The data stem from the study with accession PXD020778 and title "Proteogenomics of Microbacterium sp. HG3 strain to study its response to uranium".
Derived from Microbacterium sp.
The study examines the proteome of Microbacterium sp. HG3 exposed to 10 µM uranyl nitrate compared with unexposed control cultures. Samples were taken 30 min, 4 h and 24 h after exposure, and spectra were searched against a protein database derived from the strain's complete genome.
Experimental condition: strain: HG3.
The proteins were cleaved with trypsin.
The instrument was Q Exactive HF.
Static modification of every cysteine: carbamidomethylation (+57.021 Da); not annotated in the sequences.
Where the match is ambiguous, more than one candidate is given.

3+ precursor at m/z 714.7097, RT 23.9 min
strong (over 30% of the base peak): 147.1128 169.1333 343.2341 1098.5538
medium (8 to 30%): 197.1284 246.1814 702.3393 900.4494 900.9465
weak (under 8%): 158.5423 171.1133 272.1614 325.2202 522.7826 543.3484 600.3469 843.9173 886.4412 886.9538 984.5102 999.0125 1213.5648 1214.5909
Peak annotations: 147.1128 -> y1, 246.1814 -> y2, 343.2341 -> y3, 543.3484 -> y5, 522.7826 -> y9^2+, 171.1133 -> b2, 272.1614 -> b3, 600.3469 -> b6, 1098.5538 -> b12, 843.9173 -> b17^2+, 900.4494 -> b18^2+, 169.1333 -> internal PV-CO, 197.1284 -> internal PV, 900.9465 -> b18^2+ 13C
Best match: GLTATRPSAAGDDRTESIPVK
Chance of being right: 99%
Mods: none
Elemental formula: C89H152N28O33
Theoretical neutral mass: 2141.1077 Da
Share of listed intensity explained: 90%
Backbone bonds with an ion: 9 of 20
Order not fixed by the main ion series: G1-L2, A4-R6, P7-D12, D13-E16